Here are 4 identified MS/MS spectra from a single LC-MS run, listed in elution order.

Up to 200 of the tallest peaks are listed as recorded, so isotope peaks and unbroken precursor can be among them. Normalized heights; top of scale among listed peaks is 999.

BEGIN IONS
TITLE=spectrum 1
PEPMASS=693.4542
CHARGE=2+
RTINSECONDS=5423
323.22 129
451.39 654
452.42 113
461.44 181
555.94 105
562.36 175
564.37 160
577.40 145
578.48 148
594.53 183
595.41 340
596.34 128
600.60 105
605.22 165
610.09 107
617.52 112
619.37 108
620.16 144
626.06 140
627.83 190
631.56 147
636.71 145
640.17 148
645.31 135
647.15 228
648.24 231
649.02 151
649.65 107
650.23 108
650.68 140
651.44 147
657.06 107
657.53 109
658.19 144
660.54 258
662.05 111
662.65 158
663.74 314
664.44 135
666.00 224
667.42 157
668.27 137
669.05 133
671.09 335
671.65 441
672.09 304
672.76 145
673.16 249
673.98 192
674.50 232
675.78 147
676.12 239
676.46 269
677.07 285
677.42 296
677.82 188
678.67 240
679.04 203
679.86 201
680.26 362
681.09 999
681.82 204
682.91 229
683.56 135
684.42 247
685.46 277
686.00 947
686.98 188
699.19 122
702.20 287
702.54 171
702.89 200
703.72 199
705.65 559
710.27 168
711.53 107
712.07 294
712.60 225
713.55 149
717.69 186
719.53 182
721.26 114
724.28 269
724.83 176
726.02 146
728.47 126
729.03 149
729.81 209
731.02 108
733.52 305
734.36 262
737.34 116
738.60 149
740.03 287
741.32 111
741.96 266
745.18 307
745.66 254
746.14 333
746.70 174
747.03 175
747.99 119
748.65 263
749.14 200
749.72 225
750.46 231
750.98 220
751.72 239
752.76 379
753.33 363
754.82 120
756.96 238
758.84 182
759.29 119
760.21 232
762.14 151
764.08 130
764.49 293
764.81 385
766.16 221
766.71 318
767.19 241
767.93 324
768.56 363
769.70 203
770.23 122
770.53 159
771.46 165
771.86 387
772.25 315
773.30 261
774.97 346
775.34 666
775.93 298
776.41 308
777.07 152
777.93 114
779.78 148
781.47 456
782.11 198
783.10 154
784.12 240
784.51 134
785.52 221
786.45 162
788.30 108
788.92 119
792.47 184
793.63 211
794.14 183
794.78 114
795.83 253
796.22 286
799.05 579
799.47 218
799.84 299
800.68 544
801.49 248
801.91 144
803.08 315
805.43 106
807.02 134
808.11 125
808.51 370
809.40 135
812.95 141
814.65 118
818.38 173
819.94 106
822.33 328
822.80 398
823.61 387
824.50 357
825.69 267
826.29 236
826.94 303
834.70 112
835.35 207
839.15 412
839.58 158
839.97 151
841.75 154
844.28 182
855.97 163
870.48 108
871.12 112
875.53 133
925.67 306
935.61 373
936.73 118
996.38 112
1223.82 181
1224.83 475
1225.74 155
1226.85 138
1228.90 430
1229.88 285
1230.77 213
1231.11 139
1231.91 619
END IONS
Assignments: y1 451.39, b6 935.61, y5 925.67, y3 677.42, b2 461.44, b3 562.36, y2 564.37, b6 isotope 936.73, y1 isotope 452.42
Proposed sequence: [TMTpro]-GVTFLLK[TMTpro] [90%]

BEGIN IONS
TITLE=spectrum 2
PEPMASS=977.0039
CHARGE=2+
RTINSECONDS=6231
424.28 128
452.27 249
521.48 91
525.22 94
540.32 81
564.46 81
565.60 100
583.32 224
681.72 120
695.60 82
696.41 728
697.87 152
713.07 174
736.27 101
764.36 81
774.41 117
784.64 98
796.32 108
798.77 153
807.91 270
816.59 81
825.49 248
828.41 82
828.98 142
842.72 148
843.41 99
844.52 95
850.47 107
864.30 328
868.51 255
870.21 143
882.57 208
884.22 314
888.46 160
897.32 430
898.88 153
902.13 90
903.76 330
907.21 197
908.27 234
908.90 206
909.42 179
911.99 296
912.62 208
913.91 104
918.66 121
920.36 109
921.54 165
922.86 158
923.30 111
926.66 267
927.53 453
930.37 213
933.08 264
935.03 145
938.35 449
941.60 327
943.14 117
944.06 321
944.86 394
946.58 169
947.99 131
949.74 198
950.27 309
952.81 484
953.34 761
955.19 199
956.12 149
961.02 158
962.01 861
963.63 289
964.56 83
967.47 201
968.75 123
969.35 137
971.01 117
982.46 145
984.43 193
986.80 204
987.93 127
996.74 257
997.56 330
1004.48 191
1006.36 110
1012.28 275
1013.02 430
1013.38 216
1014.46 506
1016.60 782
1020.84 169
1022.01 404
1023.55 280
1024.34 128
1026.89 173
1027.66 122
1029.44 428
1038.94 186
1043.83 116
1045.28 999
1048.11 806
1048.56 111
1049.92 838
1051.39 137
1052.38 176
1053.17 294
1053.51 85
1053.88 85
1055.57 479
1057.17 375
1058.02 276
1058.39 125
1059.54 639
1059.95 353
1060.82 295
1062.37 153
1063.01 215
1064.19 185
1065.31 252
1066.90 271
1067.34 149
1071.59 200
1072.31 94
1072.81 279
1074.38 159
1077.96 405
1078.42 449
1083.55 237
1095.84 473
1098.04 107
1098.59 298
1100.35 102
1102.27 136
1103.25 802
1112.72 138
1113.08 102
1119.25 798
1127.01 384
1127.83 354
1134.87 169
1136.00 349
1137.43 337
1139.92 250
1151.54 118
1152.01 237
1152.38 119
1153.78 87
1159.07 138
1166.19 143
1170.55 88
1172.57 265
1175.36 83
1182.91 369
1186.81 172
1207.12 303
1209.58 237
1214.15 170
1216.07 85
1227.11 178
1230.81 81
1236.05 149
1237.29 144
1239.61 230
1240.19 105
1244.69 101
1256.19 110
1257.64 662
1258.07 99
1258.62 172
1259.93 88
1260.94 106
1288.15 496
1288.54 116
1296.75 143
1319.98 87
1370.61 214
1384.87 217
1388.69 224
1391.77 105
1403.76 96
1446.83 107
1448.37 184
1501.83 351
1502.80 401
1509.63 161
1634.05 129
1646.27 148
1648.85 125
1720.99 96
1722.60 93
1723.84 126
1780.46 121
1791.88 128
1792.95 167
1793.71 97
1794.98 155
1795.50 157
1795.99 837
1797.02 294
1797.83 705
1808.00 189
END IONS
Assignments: y4 or b3 696.41, y9 1257.64, b5 927.53, b11 1502.80, y11 1501.83, b1 452.27, b8-H2O or y9-H2O 1239.61, b2 583.32, b9 1388.69, y5 882.57, b7 1071.59, b6 984.43, a1 424.28
Proposed sequence: [TMTpro]-FMLC[Carbamidomethyl]AGSWMGGK[TMTpro] [90%]

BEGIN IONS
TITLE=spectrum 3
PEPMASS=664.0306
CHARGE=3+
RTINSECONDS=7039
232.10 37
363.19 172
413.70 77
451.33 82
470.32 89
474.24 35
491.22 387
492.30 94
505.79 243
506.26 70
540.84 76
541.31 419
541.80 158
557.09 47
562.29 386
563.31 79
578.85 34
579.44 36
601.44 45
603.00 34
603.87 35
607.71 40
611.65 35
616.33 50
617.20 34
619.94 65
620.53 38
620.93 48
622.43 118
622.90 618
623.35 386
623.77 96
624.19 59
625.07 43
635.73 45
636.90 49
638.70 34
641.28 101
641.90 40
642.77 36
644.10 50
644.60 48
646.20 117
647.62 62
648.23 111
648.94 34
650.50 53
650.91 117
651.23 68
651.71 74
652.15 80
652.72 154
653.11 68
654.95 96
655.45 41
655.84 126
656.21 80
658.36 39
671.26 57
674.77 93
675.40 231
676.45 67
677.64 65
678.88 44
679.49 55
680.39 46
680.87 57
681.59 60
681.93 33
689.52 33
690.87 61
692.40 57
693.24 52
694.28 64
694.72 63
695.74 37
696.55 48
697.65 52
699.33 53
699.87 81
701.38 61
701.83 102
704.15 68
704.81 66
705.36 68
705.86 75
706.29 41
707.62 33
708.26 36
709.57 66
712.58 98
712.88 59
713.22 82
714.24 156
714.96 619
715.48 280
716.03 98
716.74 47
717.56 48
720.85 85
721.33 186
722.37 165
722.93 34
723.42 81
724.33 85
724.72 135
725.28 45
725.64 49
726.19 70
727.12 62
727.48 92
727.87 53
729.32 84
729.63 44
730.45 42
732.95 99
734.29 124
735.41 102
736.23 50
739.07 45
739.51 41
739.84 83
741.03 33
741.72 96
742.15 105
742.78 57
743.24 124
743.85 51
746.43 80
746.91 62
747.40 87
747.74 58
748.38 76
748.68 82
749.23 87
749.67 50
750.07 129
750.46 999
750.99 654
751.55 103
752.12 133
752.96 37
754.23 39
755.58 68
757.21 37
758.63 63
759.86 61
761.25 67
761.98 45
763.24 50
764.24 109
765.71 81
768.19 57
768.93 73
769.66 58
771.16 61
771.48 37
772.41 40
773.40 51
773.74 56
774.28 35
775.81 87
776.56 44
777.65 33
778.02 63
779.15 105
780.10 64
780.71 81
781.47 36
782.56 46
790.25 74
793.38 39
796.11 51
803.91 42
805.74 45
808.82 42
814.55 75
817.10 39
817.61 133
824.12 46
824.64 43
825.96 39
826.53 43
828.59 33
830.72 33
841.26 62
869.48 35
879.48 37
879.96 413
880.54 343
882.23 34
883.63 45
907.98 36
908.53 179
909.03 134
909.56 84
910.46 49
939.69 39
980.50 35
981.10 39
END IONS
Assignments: b12 2+ 750.46, b11 2+ 714.96, b9 2+ 622.90, b8 2+ 541.31, b14 2+ 879.96, y4 491.22, y5 562.29, y6 675.40, b15 2+ 908.53, y3 363.19, y4 isotope 492.30, a4 727.48, y7 746.43, y5 isotope 563.31, y6 isotope 676.45, y9 980.50
Proposed sequence: [TMTpro]-SYTVAIAAYALAQMGR [90%]

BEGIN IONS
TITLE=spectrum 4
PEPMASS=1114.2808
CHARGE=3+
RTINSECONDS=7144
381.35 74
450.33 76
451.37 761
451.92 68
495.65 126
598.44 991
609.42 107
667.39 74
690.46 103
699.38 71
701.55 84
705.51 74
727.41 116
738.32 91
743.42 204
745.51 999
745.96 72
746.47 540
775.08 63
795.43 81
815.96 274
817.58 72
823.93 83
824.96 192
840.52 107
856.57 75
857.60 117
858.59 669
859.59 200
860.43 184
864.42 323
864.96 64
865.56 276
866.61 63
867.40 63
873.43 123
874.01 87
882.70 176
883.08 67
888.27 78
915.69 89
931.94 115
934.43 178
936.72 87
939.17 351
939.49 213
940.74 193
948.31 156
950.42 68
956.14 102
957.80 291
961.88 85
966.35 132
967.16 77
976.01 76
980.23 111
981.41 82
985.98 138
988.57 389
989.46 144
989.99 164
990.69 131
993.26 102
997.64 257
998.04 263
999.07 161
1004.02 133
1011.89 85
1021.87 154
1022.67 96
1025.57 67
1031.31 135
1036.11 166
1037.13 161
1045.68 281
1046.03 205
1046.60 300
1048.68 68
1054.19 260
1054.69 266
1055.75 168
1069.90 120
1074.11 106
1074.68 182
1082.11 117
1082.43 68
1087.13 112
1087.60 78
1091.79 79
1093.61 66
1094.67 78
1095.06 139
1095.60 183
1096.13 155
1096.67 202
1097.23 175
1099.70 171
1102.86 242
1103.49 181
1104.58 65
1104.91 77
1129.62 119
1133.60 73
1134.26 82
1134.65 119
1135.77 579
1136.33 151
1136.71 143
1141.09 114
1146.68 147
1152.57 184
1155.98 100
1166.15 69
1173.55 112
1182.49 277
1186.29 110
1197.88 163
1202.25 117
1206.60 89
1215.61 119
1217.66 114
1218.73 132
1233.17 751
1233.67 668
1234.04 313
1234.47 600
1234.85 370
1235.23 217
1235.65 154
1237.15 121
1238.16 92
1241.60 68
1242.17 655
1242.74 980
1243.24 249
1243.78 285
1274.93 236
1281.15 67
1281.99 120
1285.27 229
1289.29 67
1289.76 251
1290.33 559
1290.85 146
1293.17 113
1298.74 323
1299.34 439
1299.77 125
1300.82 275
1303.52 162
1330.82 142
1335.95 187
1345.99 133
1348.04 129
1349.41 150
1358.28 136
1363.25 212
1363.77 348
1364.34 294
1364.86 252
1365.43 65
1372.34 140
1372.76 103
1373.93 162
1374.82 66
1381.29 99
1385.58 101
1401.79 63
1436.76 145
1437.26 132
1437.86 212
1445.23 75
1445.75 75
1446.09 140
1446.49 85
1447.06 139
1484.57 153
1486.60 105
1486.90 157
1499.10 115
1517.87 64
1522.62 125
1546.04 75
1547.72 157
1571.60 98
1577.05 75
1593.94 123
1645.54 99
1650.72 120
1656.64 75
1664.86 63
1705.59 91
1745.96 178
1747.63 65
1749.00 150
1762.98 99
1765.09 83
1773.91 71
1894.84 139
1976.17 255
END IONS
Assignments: y3 745.51, y2 598.44, y1 451.37, b19-H2O 2+ 1233.17, y4 858.59, b19 2+ 1242.17, y6 1135.77, b15-H2O 2+ 988.57, b14-H2O 2+ 939.17, b20 2+ 1298.74, b15 2+ 997.64, y4 isotope 859.59, b12 2+ 824.96, b14 2+ 948.31, y8-NH3 1330.82, b22 2+ 1446.09, b21 2+ 1372.34, y10 1593.94, y13 2+ 961.88, b17-H2O 2+ 1094.67, b10-H2O 1401.79
Proposed sequence: [TMTpro]-ITDLIEDLDSQTVM[Oxidation]VLVNYIFFK[TMTpro] [99%]

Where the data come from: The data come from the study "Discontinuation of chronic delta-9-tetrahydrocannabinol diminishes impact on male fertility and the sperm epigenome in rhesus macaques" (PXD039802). Species: Macaca mulatta. Recorded for this sample: run type: fraction series; material: seminal fluid; mixed conditions: pre-THC, moderate THC, heavy THC and post-discontinuation samples plus pooled reference. The sample was digested using trypsin. What were the spectra measured on? Orbitrap Fusion. The fragment scans are low resolution (about ±0.5 m/z).